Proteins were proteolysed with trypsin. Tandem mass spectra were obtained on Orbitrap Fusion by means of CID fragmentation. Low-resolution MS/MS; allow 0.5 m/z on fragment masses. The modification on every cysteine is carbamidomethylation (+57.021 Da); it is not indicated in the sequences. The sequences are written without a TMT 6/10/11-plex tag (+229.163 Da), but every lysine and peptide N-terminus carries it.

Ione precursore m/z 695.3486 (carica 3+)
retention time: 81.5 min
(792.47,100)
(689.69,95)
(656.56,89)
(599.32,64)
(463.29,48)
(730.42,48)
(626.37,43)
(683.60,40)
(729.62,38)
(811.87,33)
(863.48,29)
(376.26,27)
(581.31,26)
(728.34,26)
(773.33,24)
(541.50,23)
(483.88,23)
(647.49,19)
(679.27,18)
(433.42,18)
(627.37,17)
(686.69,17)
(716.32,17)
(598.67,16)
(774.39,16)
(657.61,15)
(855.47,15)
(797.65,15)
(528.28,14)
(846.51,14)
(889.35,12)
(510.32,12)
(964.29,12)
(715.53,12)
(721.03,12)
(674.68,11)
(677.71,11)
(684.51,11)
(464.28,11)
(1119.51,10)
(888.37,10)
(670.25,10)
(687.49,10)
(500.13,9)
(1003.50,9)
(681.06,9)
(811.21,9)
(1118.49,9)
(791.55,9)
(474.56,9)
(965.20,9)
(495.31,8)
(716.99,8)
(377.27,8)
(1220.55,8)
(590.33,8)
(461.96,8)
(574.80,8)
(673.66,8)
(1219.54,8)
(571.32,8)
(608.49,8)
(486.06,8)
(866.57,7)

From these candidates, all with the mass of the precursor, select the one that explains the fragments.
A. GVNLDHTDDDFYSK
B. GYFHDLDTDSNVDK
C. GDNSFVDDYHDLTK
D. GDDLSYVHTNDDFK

A. Matched b and y ion counts: 19 for A, 5 for B, 3 for C and 5 for D.

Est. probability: 0.99
Ions assigned: y1 (376.26); y1 isotope (377.27); b6++ (433.42); y2 (463.29); y2 isotope (464.28); b7++ (483.88); b8++ (541.50); b9++ (598.67); y3-H2O (608.49); y3 (626.37); y3 isotope (627.37); b10++ (656.56); y9++ (679.27); precursor-H2O+++ (689.69); b5 (728.34); b11++ (729.62); y4 (773.33); b12++ (811.87); y5 (888.37); y6 (1003.50); y7 (1118.49); y8 (1219.54)